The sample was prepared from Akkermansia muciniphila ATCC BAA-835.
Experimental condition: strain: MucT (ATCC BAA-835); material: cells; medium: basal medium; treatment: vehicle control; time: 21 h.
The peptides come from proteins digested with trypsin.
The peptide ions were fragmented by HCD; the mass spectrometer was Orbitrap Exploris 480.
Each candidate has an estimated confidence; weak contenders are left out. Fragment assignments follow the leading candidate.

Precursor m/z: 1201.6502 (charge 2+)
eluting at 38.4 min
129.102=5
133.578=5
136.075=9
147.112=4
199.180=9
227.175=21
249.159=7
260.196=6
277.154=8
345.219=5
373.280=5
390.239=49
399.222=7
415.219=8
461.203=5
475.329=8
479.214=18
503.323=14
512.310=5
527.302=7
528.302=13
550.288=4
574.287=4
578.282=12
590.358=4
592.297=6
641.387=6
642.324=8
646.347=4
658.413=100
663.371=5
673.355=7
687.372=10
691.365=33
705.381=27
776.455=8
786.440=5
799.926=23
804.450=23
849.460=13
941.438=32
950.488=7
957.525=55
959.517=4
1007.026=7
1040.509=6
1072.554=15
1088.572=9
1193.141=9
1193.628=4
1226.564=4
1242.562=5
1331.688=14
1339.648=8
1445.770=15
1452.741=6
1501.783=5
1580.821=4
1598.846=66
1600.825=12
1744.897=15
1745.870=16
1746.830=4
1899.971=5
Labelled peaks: y1+ at 147.112, y2+ at 260.196, y3+ at 373.280, y6+ at 658.413, y9+ at 957.525, y10+ at 1072.554, y12+ at 1331.688, y14+ at 1501.783, y15+ at 1598.846, y15++ at 799.926, y16++ at 849.460, y18+ at 1899.971, y18++ at 950.488, y19++ at 1007.026, y20++ at 1088.572, b2+ at 227.175, b3+ at 390.239, b4+ at 503.323, b5+ at 590.358, b6+ at 705.381, b7+ at 804.450, b13+ at 1445.770, y1-H2O+ at 129.102, y6-NH3+ at 641.387, y15-H2O+ at 1580.821, b6-H2O+ at 687.372, b7-H2O+ at 786.440, a2+ at 199.180, a4+ at 475.329, a7+ at 776.455, precursor-NH3++ at 1193.141, int(IY-CO) at 249.159, int(IY) at 277.154, int(PSTL) at 399.222, int(ISDV) at 415.219, int(YISD) at 479.214, int(PSTLI) at 512.310, int(PGIMK) at 527.302, int(PGIMKD) at 642.324, Imm-Y at 136.075
Interpretation: LIYISDVPGIMKDPSDPSTLIK, probability 99%
Mods: none | Elemental formula: C109H180N24O34S | Calculated monoisotopic mass: 2401.2814 Da | Error: +1.8 ppm | Bond coverage: 14 of 21 | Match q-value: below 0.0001 | Observed mass: 2401.286 Da | Residues whose order the peaks leave open: G9-I10, M11-K12, P14-D16, P17-T19